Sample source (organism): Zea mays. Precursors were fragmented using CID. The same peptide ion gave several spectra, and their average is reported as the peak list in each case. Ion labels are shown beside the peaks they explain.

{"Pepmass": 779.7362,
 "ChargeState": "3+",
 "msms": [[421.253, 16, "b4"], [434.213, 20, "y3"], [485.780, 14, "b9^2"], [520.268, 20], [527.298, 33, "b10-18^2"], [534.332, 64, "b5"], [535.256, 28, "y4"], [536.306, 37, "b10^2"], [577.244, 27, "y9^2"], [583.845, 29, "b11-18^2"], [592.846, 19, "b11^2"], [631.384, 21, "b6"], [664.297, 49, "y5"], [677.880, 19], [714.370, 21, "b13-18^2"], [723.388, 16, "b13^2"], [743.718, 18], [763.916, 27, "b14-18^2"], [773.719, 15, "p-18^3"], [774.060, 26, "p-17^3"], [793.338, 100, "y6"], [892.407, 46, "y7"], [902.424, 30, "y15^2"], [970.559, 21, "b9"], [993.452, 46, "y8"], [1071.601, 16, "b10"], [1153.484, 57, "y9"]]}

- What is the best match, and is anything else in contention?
  AHVLLPPLETLC(+57.02)TVEETC(+57.02)VR
Chance of being right: 0.99

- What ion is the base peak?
  m/z 793.338 is identified as y6, representing the last 6 residues (EETCVR), charge 1+.